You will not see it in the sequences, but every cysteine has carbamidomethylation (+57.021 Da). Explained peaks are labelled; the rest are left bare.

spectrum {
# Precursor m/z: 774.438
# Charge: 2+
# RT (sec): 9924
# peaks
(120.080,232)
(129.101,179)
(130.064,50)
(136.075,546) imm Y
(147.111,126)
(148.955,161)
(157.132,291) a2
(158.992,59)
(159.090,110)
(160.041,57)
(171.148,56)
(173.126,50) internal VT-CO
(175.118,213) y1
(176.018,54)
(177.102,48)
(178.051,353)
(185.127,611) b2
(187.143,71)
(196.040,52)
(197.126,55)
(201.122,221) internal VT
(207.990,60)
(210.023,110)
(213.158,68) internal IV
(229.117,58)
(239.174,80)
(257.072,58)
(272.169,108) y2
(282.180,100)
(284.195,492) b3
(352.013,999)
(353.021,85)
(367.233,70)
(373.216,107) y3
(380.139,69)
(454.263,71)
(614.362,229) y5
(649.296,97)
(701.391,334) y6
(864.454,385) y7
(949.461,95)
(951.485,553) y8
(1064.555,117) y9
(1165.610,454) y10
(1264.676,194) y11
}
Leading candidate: AIVVTLSYSLQTPR
Probability: 99%
Modified residues: none
Chemical formula: C70H118N18O21
Calculated monoisotopic mass: 1546.8719 Da
Intensity explained: 58%
Protein match: Integrin alpha-7 (ITGA7, Q13683)
Residues: 632-645
Taxon: Homo sapiens
Order not fixed by the main ion series: A1-I2, L10-Q11

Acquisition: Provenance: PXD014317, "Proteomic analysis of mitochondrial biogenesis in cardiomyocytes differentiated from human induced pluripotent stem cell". Organisms in this study: Homo sapiens and Mus musculus. Recorded for this sample: material: iPSC-derived cardiomyocytes; time: day 115 of differentiation; extract: mitochondria-enriched protein extract. The protein sample was treated with trypsin for digestion. Tandem mass spectra were obtained on Q Exactive.